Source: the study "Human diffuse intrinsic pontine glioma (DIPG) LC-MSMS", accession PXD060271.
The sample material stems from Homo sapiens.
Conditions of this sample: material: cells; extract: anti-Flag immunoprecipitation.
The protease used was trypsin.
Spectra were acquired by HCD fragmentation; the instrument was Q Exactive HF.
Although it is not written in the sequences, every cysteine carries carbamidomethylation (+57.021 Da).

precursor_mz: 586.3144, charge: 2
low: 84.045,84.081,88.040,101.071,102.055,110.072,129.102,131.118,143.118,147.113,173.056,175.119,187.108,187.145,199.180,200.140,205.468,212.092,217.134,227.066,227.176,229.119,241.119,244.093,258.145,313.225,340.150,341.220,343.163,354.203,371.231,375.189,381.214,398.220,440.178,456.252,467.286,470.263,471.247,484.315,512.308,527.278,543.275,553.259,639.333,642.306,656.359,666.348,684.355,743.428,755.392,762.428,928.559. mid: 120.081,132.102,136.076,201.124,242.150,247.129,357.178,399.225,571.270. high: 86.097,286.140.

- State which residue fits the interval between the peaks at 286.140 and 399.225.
  The observed gap, 113.085, agrees with the residue mass of leucine or isoleucine (L/I), 113.084.

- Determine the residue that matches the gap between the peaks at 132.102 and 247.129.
  Taking the difference yields 115.027, in agreement with aspartate (D), residue mass 115.027.

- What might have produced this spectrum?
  {"DGLLGDILQDL": "99%"}

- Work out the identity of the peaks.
  - imm(Q-NH3), 84.045
- imm(L/I), 86.097
- a1, 88.040
- imm(Q), 101.071
- y1, 132.102
- b2, 173.056
- internal LL-CO, 199.180
- internal LL, 227.176
- y2-H2O, 229.119
- internal LQ, 242.150
- internal QD, 244.093
- y2, 247.129
- a3, 258.145
- b3, 286.140
- internal GLLG, 341.220
- y3-H2O, 357.178
- a4, 371.231
- y3, 375.189
- b4-H2O, 381.214
- b4, 399.225
- y4-H2O, 470.263
- y4-NH3, 471.247
- a6, 543.275
- b6-H2O, 553.259
- b6, 571.270
- a7, 656.359
- b7-H2O, 666.348
- b7, 684.355
- y7-H2O, 755.392

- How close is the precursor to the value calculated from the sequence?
  That is an error of +0.9 ppm, since the calculated m/z is 586.3139.

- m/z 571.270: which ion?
  The peak at m/z 571.270 comes from b6, that is, the first 6 residues (DGLLGD), charge 1+.

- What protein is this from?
  DNA polymerase alpha catalytic subunit (POLA1, P09884), residues 156 to 166.